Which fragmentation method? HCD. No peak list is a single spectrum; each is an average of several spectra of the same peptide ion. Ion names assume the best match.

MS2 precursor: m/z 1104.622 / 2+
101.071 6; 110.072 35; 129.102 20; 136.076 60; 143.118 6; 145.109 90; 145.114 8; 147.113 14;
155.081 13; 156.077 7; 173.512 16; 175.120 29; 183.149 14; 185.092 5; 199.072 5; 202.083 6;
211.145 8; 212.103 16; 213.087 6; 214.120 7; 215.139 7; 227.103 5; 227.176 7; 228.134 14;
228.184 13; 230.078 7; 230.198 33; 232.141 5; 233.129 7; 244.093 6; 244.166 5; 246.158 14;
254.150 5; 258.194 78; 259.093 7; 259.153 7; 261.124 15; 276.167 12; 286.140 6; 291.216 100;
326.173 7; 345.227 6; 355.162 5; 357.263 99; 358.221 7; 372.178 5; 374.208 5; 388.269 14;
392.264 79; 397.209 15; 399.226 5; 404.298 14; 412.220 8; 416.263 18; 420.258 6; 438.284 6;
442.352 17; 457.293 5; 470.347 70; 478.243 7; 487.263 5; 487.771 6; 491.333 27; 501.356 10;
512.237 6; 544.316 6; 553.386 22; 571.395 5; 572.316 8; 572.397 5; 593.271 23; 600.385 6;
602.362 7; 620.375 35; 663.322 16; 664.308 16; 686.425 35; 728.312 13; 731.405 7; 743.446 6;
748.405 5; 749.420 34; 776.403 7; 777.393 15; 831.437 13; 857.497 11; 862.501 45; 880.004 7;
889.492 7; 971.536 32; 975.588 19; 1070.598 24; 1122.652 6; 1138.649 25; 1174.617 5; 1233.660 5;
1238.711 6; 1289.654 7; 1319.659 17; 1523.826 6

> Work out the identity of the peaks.
y1 = 291.216, y2 = 392.264, y3 = 491.333, y4 = 620.375, y5 = 749.420, y6 = 862.501, y7 = 975.588, y8 = 1138.649, b1 = 258.194, b2 = 357.263, b3 = 470.347, b4 = 571.395, b5 = 686.425, b6 = 743.446, b8 = 971.536, b9 = 1070.598, b10 = 1233.660, y4-H2O = 602.362, y5-H2O = 731.405, b4-H2O = 553.386, a1 = 230.198, a3 = 442.352, internal-NV = 214.120, internal-LT = 215.139, internal-IL = 227.176, internal-EE = 259.093, internal-LEE = 372.178, imm(Y) = 136.076, intact tag = 145.109

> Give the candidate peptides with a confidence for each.
(+144.10)-IVLTDGNNVYILEEVTK(+144.10)
Probability: 99%